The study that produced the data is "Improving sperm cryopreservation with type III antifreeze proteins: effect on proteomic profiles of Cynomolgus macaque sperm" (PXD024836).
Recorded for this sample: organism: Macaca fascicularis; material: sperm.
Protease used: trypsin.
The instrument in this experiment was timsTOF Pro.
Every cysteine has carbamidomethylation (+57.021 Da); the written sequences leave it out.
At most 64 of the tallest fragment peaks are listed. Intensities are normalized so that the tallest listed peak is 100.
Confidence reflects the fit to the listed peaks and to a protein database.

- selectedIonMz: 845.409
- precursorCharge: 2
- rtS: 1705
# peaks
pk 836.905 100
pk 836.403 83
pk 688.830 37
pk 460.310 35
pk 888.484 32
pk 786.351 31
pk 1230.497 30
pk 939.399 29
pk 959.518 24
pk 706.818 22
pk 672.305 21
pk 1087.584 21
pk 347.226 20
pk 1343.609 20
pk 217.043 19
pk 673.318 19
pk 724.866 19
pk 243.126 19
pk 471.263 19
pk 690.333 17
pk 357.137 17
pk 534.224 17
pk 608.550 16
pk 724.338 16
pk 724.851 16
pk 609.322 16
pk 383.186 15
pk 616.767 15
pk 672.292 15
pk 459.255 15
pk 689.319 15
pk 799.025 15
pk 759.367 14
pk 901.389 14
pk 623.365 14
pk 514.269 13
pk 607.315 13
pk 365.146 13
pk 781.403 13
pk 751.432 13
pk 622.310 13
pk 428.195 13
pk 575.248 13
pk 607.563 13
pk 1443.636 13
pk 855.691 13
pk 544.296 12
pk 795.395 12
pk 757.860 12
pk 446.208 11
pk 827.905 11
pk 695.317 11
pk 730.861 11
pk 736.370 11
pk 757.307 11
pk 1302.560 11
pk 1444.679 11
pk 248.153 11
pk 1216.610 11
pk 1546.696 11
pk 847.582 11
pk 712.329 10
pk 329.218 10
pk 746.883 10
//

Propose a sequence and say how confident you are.
ELACEQAHQYLVTK (prob. 0.99)

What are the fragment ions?
y3-H2O 329.22
y3 347.23
y4 460.31
y8-H2O(2+) 471.26
b9(2+) 534.22
y9(2+) 544.30
y5 623.37
b11(2+) 672.31
y11(2+) 688.83
y12(2+) 724.34
y6 751.43
prec-H2O(2+) 836.40
prec-NH3(2+) 836.91
y7 888.48
b8 939.40
y8 959.52
y9 1087.58
y10 1216.61
b10 1230.50
b11 1343.61

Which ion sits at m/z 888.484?
That peak, m/z 888.484, is y7: the last 7 residues (HQYLVTK), charge 1+.

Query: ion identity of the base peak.
The peak at m/z 836.905 is prec-NH3(2+): the whole peptide after loss of ammonia.